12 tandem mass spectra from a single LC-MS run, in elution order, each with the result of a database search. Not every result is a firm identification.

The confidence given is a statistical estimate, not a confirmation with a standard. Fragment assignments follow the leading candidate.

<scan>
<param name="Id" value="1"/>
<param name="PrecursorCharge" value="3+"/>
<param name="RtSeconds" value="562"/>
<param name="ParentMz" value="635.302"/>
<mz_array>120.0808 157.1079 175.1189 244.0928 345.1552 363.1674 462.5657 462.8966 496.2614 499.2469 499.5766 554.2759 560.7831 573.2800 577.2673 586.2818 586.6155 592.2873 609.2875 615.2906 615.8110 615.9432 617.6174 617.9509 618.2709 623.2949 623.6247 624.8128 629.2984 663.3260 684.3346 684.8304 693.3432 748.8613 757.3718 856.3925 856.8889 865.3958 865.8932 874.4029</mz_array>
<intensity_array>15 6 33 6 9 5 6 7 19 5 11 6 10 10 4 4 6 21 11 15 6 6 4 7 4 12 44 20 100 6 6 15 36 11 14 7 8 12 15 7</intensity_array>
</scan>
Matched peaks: 175.1189 y1 +R; 496.2614 y8^2; 560.7831 y9^2 +E; 624.8128 y10^2 +Q; 693.3432 y11^2 +H; 757.3718 y12^2 +Q; 554.2759 y13^3 +F; 573.2800 y14^3 +G; 592.2873 y15^3 +G; 244.0928 b3 +EGG; 865.3958 b15^2; 157.1079 y1-H2O; 615.8110 y10-H2O^2; 684.3346 y11-H2O^2; 684.8304 y11-NH3^2; 748.8613 y12-NH3^2; 856.3925 b15-H2O^2; 629.2984 prec-H2O^3; 120.0808 immonium F; 856.8889 b15-H2O^2 isotope; 865.8932 b15^2 isotope
Proposed sequence: EGGFQHQEGGFRENRR (confidence 90%)

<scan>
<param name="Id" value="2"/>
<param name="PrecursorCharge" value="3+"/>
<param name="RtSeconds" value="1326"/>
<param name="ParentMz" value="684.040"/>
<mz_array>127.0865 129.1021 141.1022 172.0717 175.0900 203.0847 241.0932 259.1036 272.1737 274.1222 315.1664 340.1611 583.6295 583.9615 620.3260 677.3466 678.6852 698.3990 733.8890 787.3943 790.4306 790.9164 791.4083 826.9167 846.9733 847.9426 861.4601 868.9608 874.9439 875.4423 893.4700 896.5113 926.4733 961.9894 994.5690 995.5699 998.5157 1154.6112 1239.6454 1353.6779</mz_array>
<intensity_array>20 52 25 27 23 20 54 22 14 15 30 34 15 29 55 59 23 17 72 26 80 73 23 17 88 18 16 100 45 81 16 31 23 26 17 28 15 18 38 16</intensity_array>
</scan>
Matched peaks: 1239.6454 y12; 620.3260 y12^2; 1353.6779 y13 +N; 677.3466 y13^2; 733.8890 y14^2 +I; 790.4306 y15^2 +L; 846.9733 y16^2 +L; 896.5113 y17^2 +V; 172.0717 b2 +NG; 259.1036 b3 +S; 129.1021 y1-H2O; 241.0932 b3-H2O; 340.1611 b4-H2O
Proposed sequence: NGSVLLINPSASASRDHALK (confidence 90%)

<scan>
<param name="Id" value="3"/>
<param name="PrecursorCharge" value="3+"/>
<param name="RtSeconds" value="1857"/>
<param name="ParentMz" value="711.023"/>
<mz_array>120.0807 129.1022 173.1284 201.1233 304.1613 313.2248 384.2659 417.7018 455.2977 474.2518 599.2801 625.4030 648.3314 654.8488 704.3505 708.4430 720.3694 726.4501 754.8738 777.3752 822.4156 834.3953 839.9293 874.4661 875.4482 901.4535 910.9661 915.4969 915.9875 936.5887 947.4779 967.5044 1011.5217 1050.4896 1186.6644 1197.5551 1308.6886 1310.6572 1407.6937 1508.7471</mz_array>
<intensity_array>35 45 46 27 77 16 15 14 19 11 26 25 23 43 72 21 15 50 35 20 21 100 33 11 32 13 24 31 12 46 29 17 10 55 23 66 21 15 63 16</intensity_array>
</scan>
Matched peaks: 874.4661 y9; 1011.5217 y10 +H; 1308.6886 y13 +PSL; 654.8488 y13^2; 720.3694 y14^2 +M; 822.4156 y16^2 +GF; 901.4535 y18^2 +SA; 201.1233 b2 +SL; 129.1022 y1-H2O; 173.1284 a2; 120.0807 immonium F
Proposed sequence: SLESAGFMPSLHVVNAGEASK (confidence 90%)

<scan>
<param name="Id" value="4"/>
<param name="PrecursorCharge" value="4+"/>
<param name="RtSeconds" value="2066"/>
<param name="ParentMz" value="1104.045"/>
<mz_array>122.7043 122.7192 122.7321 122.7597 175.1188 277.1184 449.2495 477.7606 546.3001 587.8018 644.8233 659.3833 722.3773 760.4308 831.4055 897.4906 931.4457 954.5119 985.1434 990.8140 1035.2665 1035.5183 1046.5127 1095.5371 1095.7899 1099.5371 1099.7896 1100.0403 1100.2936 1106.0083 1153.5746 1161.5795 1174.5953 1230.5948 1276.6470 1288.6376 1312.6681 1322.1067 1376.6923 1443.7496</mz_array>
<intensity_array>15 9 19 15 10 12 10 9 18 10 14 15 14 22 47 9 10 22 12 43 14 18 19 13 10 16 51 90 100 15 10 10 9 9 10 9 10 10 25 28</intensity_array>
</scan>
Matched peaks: 175.1188 y1 +R; 546.3001 y5; 659.3833 y6 +L; 760.4308 y7 +T; 897.4906 y8 +H; 449.2495 y8^2; 954.5119 y9 +G; 477.7606 y9^2; 1174.5953 y11 +GY; 587.8018 y11^2; 1288.6376 y12 +N; 644.8233 y12^2; 831.4055 y15^2 +PFE; 931.4457 y17^2 +AE; 1161.5795 y21^2; 990.8140 y27^3; 277.1184 b2 +FE; 1443.7496 b12; 722.3773 b12^2; 1046.5127 b18^2; 1153.5746 b20^2 +LT; 1276.6470 b22^2 +FV; 1376.6923 b24^2 +AE; 1099.5371 b29^3; 1099.7896 prec-NH3^4; 1100.0403 prec-NH3^4 isotope; 1100.2936 prec-NH3^4 2nd isotope
Proposed sequence: FEVPSRLEKIEDPNDANHLTFVAEPFENGYGHTLGNSLR (confidence 90%)

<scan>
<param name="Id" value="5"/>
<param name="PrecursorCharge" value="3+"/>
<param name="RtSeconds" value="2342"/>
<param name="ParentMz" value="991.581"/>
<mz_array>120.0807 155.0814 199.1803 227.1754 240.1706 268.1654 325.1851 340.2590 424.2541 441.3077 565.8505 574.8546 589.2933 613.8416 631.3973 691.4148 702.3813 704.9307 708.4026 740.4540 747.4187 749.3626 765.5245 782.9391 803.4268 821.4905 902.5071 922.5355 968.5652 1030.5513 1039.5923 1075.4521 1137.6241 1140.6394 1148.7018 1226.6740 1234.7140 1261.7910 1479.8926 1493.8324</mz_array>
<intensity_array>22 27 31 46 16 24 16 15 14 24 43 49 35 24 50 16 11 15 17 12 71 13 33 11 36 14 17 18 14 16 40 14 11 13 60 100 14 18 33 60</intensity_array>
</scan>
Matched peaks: 589.2933 y5; 702.3813 y6 +I; 803.4268 y7 +T; 1030.5513 y9 +QV; 1226.6740 y11 +PV; 613.8416 y11^2; 1493.8324 y14 +PGL; 747.4187 y14^2; 782.9391 y15^2 +A; 227.1754 b2 +II; 340.2590 b3 +I; 441.3077 b4 +T; 765.5245 b7 +PKV; 1148.7018 b11; 574.8546 b11^2; 1261.7910 b12 +I; 631.3973 b12^2; 704.9307 b13^2 +F; 1479.8926 b14 +A; 740.4540 b14^2; 565.8505 b11-H2O^2; 199.1803 a2; 155.0814 int PG; 268.1654 int VPA; 325.1851 int PVQ; 424.2541 int PVQV; 120.0807 immonium F
Proposed sequence: IIITPKVPASQIFAPGLPVQVTIKDQQA (confidence 99%)

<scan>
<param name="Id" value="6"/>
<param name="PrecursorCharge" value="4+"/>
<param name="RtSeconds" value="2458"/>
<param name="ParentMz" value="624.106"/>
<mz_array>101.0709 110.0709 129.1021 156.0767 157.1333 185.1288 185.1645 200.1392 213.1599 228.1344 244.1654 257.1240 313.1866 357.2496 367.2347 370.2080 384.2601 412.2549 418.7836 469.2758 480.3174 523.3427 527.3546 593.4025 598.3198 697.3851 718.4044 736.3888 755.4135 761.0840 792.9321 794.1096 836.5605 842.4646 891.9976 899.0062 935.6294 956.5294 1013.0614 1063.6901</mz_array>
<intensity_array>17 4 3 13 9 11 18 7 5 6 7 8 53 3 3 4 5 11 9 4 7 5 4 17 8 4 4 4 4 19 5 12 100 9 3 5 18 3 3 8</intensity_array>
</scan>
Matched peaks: 156.0767 y1 +H; 257.1240 y2 +T; 370.2080 y3 +L; 469.2758 y4 +V; 598.3198 y5 +E; 697.3851 y6 +V; 761.0840 y19^3; 794.1096 y20^3 +V; 213.1599 b2 +IV; 842.4646 b14^2; 899.0062 b15^2 +L; 1013.0614 b17^2 +VE; 185.1645 a2; 110.0709 immonium H
Proposed sequence: IVETRPLSKLKCWELVEVLTH (confidence 90%)
Further peaks fit a co-eluting peptide: ALQVPVLGIIPK, 2+, precursor 624.41. Ions: 185.1288 b2; 244.1654 y2; 313.1866 b3; 357.2496 y3; 412.2549 b4; 527.3546 y5; 836.5605 y8; 935.6294 y9; 1063.6901 y10

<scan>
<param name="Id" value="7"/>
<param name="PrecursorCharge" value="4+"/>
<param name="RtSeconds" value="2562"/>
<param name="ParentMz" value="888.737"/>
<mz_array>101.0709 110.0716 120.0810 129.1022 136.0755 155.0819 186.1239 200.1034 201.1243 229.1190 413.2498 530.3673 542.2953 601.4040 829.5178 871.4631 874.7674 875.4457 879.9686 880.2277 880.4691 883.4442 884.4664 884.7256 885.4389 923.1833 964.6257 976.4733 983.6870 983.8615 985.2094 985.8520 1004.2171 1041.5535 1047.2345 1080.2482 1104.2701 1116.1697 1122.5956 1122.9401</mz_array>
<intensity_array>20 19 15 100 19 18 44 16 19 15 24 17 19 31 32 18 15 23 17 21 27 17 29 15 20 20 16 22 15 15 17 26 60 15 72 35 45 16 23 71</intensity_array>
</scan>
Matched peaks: 923.1833 y26^3; 985.2094 y27^3 +W; 1004.2171 y28^3 +G; 1047.2345 y29^3 +E; 1080.2482 y30^3 +V; 1122.9401 y32^3 +GA; 186.1239 b2 +GK; 413.2498 b5 +GAV; 542.2953 b6 +E; 884.4664 b9 +GWV; 1041.5535 y9-H2O; 101.0709 immonium Q; 120.0810 immonium F
Proposed sequence: GKGAVEGWVAVVRPGNILFEVGGVTESQAREALR (confidence 60%)

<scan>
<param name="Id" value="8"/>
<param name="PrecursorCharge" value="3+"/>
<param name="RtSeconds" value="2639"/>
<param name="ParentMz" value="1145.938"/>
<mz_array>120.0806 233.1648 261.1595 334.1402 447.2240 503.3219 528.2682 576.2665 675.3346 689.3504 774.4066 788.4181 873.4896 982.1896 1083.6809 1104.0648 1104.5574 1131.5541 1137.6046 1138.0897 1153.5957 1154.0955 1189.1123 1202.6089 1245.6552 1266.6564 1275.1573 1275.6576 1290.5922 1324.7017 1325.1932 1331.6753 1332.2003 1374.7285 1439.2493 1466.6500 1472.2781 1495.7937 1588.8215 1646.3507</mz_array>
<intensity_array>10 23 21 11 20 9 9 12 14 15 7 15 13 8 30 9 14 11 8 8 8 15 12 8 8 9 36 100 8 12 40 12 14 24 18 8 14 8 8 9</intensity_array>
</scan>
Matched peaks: 503.3219 y4; 1083.6809 y10; 1275.1573 y22^2; 1324.7017 y23^2 +V; 261.1595 b2 +IF; 447.2240 b4 +AD; 689.3504 b6 +LE; 788.4181 b7 +V; 1266.6564 y22-NH3^2; 233.1648 a2; 334.1402 int FAD; 120.0806 immonium F; 1275.6576 y22^2 isotope
Proposed sequence: IFADLEVVPDEEYSDKFNQIPLSLAVKLDK (confidence 60%)

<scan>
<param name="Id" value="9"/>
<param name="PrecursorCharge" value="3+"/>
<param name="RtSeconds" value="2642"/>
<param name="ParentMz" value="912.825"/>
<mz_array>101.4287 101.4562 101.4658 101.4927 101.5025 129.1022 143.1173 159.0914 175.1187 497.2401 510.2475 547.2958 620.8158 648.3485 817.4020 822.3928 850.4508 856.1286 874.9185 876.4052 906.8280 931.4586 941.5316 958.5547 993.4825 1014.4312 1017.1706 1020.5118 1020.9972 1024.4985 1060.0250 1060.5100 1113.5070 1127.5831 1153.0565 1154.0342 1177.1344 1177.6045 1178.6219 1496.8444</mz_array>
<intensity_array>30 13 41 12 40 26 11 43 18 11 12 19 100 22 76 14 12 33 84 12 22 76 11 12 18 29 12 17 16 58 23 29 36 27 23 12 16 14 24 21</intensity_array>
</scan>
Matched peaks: 175.1187 y1 +R; 822.3928 y7; 620.8158 y10^2 +VYR; 856.1286 y22^3; 1496.8444 b14; 1020.5118 y17-NH3^2; 1127.5831 y19-NH3^2; 143.1173 a2; 906.8280 prec-H2O^3
Proposed sequence: GLPVVTLFSTRLPDVYRPMGTFNR (confidence 60%)
Further peaks fit a co-eluting peptide: VLCGHPDYEVTEGEAWLDGQNLLDMSIDERSR, 4+, precursor 912.68. Ions: 510.2475 b5; 547.2958 y4; 993.4825 y8; 1014.4312 b9; 1113.5070 b10

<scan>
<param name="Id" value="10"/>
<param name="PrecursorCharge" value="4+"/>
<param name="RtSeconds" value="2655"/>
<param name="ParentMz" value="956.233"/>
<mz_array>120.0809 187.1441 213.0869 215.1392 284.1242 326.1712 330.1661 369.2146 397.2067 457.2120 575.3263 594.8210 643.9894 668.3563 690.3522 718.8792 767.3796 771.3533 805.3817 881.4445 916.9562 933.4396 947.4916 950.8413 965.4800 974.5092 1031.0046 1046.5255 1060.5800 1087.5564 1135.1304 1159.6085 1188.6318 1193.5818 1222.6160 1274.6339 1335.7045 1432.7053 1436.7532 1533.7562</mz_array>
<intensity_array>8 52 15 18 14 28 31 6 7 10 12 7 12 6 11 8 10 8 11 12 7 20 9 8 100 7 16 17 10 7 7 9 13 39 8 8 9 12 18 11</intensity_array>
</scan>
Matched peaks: 575.3263 y6; 690.3522 y7 +D; 805.3817 y8 +D; 933.4396 y9 +Q; 1046.5255 y10 +I; 1159.6085 y11 +I; 1274.6339 y12 +D; 1432.7053 y14 +GT; 1533.7562 y15 +T; 767.3796 y15^2; 916.9562 y18^2 +ADI; 965.4800 y19^2 +P; 643.9894 y19^3; 1031.0046 y20^2 +M; 1193.5818 y23^2 +PDL; 215.1392 b2 +TL; 330.1661 b3 +D; 947.4916 b8; 1060.5800 b9 +I; 1188.6318 b10 +Q; 594.8210 b10^2; 1335.7045 b11 +F; 668.3563 b11^2; 1436.7532 b12 +T; 718.8792 b12^2; 187.1441 a2; 213.0869 int PD; 284.1242 int PAD; 326.1712 int PDL; 397.2067 int PADI; 457.2120 int PDLM; 120.0809 immonium F
Proposed sequence: TLDLSFNRIQFTPDLMPADITGTDIIQDDSAGGKR (confidence 99%)

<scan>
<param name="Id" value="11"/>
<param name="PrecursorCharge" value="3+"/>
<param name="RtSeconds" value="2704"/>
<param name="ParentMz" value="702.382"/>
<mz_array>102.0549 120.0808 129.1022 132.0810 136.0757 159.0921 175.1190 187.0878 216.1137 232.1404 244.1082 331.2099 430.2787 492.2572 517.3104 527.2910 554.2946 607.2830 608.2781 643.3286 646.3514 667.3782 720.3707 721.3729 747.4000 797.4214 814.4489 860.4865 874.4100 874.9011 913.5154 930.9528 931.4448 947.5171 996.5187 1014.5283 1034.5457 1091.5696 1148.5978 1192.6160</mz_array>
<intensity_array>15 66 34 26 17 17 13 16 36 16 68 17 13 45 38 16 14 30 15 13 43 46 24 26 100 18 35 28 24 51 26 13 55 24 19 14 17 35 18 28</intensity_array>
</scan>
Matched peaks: 175.1190 y1 +R; 232.1404 y2 +G; 331.2099 y3 +V; 430.2787 y4 +V; 517.3104 y5 +S; 646.3514 y6 +E; 747.4000 y7 +T; 860.4865 y8 +L; 947.5171 y9 +S; 1034.5457 y10 +S; 1091.5696 y11 +G; 1192.6160 y12 +T; 554.2946 b6; 667.3782 b7 +L; 814.4489 b8 +F; 913.5154 b9 +V; 797.4214 b8-NH3; 102.0549 immonium E; 120.0808 immonium F
Proposed sequence: TPAVANLFVTGSSLTESVVGR (confidence 99%)

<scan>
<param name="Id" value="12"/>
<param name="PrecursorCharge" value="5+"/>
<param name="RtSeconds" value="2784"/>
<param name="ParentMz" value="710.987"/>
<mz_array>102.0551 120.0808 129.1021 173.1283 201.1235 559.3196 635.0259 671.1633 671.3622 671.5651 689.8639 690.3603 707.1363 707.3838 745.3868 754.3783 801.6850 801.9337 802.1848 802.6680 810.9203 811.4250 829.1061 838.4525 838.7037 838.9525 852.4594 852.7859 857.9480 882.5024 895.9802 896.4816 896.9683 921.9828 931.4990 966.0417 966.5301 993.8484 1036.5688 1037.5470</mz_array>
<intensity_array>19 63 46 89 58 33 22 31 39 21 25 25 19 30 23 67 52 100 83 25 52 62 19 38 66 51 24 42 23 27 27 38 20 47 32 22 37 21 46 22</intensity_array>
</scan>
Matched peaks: 689.8639 y11^2; 754.3783 y12^2 +E; 810.9203 y13^2 +I; 895.9802 y15^2 +GI; 931.4990 y16^2 +A; 1036.5688 y18^2 +PL; 201.1235 b2 +SL; 966.0417 b18^2; 129.1021 y1-H2O; 173.1283 a2; 707.3838 prec-H2O^5; 102.0551 immonium E; 120.0808 immonium F; 690.3603 y11^2 isotope; 811.4250 y13^2 isotope; 896.4816 y15^2 isotope
Proposed sequence: SLFPKSEVDKYGKPLAGIIEETWAEFSRKPK (confidence 60%)

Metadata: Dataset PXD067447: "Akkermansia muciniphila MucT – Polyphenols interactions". This one is from Akkermansia muciniphila ATCC BAA-835. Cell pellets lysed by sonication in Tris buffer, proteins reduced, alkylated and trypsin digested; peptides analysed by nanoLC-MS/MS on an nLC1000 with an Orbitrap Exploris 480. Sample conditions: strain: MucT (ATCC BAA-835); material: cells; medium: basal medium; treatment: vehicle control; time: 12 h. Digestion was done with trypsin. MS2 spectra: HCD, acquired on Orbitrap Exploris 480.